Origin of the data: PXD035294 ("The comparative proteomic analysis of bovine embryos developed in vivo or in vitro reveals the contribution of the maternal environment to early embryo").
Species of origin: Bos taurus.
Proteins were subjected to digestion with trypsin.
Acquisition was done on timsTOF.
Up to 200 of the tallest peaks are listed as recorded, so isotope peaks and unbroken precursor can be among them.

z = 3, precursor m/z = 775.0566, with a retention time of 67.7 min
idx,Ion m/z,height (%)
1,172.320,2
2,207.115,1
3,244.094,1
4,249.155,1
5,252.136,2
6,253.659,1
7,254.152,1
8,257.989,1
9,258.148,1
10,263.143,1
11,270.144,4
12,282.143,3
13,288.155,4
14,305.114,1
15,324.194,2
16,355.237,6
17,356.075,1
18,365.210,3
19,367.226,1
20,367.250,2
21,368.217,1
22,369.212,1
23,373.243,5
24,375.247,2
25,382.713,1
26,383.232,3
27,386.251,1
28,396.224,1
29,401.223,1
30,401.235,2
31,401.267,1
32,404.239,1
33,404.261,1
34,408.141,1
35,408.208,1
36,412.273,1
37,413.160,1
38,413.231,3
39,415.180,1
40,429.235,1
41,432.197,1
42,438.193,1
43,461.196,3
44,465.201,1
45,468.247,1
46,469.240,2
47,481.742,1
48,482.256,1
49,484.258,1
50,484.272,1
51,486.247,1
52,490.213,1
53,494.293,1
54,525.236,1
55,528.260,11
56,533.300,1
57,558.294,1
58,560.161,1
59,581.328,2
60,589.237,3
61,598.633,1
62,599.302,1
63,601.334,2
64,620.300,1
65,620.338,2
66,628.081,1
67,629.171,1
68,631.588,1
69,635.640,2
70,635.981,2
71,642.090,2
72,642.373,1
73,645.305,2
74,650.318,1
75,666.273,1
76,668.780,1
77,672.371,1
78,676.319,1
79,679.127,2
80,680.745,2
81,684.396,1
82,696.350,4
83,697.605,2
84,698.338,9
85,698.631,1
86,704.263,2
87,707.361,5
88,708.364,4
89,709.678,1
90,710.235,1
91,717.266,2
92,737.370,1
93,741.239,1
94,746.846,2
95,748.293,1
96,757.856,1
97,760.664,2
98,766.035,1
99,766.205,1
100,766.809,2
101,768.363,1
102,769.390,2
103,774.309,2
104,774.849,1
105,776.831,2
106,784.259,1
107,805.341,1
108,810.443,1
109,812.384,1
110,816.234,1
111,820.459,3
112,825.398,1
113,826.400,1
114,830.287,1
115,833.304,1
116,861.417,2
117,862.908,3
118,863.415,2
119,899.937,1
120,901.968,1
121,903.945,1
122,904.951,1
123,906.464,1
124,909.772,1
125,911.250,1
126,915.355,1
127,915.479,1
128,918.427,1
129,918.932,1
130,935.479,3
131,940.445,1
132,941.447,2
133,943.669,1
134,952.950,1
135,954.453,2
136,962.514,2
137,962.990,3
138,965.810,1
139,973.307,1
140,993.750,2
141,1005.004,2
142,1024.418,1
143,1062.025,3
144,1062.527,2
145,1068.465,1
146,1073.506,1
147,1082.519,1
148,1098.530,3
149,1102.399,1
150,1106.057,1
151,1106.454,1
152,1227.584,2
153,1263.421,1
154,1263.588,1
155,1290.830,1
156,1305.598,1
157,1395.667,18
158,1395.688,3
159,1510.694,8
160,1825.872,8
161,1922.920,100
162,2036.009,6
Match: LSSLPTTLDPAEYDISSETRK
Probability correct: 99%
Mods: none
Chemical formula: C100H163N25O38
Calculated monoisotopic mass: 2322.1591 Da
Precursor error: -4.8 ppm
Matched intensity: 53%
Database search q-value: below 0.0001
Stretches of unproven order: L1-S2, P10-A11, T19-K21
Annotation:
1922.920  y17
1395.667  y12
698.338  y12^2+
1510.694  y13
1825.872  y16
2036.009  y18
707.361  y6
373.243  a4
288.155  b3
270.144  b3-H2O
708.364  y6 iso1
1062.025  y19^2+
862.908  y15^2+
820.459  y7
1098.530  y9
935.479  y8
383.232  b4-H2O
620.338  y5
863.415  y15^2+ iso1
746.846  y13-H2O^2+
401.235  b4
1227.584  y10
1062.527  y19^2+ iso1
581.328  b6-H2O
769.390  parent-NH3^3+
952.950  y17-H2O^2+
258.148  y4-H2O^2+
468.247  y8^2+
386.251  y3-H2O
404.261  y3
408.141  EYD internal
533.300  y4
812.384  y14^2+